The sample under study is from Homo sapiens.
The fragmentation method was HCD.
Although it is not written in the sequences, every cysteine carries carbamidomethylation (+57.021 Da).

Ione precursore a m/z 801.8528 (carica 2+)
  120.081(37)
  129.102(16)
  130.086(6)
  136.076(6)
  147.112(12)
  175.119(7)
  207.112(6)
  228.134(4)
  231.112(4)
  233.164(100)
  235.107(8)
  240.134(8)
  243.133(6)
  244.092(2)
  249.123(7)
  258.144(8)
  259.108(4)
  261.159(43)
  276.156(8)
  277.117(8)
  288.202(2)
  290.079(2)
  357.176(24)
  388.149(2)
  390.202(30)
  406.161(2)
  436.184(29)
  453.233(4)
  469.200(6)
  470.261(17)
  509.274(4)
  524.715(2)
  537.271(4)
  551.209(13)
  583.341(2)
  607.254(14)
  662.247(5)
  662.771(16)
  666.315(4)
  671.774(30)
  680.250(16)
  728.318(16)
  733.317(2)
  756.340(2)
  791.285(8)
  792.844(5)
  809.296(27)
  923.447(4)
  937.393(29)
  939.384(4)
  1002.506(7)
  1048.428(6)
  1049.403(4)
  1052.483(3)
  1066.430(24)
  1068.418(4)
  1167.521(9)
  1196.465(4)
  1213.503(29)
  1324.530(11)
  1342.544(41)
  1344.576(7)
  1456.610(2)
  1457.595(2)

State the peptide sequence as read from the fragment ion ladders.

The uncharged mass of the precursor at m/z 801.8528 (2+) is 1601.691 Da.

y ladder, read from the C-terminal end, beginning with water plus a proton (19.018):
y1 147.112: +128.094 = K
y2 276.156: +129.044 = E
y3 436.184: +160.028 = C(+57.02)
y4 551.209: +115.025 = D
y5 680.250: +129.041 = E
y6 809.296: +129.046 = E
y7 937.393: +128.097 = K
y8 1066.430: +129.037 = E
y9 1213.503: +147.073 = F
y10 1342.544: +129.041 = E
Delta (MH+ - last y): 260.15 = a gap that fits F + L/I (order open)

Start at 1.007 (a proton) and follow the b series from the N-terminus:
b2 261.159: +260.152 = a gap that fits F + L/I (order open)
b3 390.202: +129.043 = E
b4 537.271: +147.069 = F
b5 666.315: +129.044 = E
b7 923.447: +257.132 = a gap that fits A + W, or E + K, or R + T (order open)
b8 1052.483: +129.036 = E
b9 1167.521: +115.038 = D
Mass difference, last b ion to MH+ minus H2O: 417.17 = an open gap

That gives <gap 260.152>EFEKEEDCEK; these steps do not settle the rest.

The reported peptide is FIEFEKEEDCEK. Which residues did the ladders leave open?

The gap of 260.152 is FI, calculated 260.152.
The peptide's calculated mass is 1601.692 Da.

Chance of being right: 99%
Fragment ions:
m/z 120.081: immonium F
m/z 129.102: y1-H2O+
m/z 130.086: y1-NH3+
m/z 147.112: y1+
m/z 233.164: a2+
m/z 243.133: internal-IE
m/z 249.123: internal-EF-CO
m/z 258.144: y2-H2O+
m/z 259.108: internal-EF-H2O
m/z 261.159: b2+
m/z 276.156: y2+
m/z 277.117: internal-EF
m/z 290.079: internal-CE
m/z 388.149: internal-EFE-H2O
m/z 390.202: b3+
m/z 406.161: internal-EFE
m/z 436.184: y3+
m/z 469.200: y7++
m/z 509.274: a4+
m/z 524.715: y8-H2O++
m/z 537.271: b4+
m/z 551.209: y4+
m/z 607.254: y9++
m/z 662.247: y5-H2O+
m/z 662.771: y10-H2O++
m/z 666.315: b5+
m/z 671.774: y10++
m/z 680.250: y5+
m/z 728.318: y11++
m/z 791.285: y6-H2O+
m/z 792.844: precursor-H2O++
m/z 809.296: y6+
m/z 923.447: b7+
m/z 937.393: y7+
m/z 1048.428: y8-H2O+
m/z 1049.403: y8-NH3+
m/z 1052.483: b8+
m/z 1066.430: y8+
m/z 1167.521: b9+
m/z 1196.465: y9-NH3+
m/z 1213.503: y9+
m/z 1324.530: y10-H2O+
m/z 1342.544: y10+